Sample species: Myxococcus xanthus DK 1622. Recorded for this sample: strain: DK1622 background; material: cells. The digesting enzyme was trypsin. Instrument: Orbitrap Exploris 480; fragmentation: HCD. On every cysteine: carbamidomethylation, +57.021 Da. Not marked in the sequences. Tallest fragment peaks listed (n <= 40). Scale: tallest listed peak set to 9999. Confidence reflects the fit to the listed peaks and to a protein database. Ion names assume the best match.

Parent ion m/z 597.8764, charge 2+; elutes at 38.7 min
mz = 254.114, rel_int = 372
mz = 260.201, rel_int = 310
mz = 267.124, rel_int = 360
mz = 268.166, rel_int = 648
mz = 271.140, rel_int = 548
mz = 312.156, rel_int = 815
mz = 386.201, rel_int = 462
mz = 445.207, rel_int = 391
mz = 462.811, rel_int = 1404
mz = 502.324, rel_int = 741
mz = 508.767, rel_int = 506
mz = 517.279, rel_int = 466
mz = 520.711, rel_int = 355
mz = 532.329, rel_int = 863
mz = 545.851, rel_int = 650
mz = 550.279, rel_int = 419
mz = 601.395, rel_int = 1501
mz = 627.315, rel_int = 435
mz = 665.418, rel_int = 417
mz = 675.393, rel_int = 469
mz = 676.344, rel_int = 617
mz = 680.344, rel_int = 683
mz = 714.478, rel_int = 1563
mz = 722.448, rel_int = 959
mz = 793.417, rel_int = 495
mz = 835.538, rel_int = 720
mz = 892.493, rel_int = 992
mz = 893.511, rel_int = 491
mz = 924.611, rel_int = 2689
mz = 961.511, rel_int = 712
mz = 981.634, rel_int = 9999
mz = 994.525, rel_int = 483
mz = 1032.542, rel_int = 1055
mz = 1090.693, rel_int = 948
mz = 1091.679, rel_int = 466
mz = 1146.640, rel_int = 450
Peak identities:
* 502.324 = y4
* 601.395 = y5
* 714.478 = y6
* 924.611 = y8
* 462.811 = y8 2+
* 981.634 = y9
* 271.140 = b3
* 254.114 = b3-NH3
* 268.166 = internal GPL
Likeliest peptide: NVGPLLVELLK
ID confidence: confident, 99%
Chemical formula: C56H99N13O15
Precursor mass error: -0.1 ppm
Explained intensity: 55%
Bond coverage: 5 of 10
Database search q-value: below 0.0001
Taxon: Myxococcus xanthus